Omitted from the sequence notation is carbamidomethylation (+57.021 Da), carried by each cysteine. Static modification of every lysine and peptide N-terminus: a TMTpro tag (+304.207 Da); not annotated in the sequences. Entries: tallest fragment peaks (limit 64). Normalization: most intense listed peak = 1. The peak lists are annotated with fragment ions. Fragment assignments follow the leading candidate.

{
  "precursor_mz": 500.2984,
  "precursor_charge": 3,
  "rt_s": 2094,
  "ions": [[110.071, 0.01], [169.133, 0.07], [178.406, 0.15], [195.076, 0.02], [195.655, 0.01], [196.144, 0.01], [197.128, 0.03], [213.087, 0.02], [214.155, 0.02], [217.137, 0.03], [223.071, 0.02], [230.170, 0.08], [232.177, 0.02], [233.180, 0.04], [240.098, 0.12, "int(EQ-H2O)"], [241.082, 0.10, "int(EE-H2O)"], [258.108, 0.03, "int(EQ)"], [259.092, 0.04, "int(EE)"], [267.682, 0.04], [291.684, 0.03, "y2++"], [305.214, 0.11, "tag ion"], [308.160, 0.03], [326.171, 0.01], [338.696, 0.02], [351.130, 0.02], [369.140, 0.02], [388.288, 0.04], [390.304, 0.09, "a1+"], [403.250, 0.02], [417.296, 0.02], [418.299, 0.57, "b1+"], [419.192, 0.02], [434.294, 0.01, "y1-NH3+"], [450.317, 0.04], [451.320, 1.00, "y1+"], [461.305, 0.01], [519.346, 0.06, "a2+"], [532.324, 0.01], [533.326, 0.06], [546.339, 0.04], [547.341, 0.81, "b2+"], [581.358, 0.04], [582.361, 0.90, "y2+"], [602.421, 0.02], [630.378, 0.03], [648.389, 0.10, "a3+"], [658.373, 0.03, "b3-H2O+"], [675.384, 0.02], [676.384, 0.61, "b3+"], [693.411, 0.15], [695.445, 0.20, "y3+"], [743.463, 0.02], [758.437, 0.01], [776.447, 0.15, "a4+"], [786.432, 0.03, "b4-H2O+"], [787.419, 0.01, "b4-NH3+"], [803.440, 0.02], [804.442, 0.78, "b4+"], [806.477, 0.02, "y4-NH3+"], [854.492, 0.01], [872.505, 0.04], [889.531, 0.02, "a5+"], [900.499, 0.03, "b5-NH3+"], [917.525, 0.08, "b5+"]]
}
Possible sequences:
1) LEEQLMK - 99%
Theoretical neutral mass: 1497.8722 Da; Error: +0.8 ppm; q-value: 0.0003; Protein's organism: Homo sapiens; Observed mass: 1497.873 Da

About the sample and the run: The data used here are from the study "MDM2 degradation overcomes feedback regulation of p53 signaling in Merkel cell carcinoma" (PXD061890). The sample analysed here came from Homo sapiens. Protease: trypsin. Which instrument and fragmentation? Orbitrap Fusion Lumos and HCD.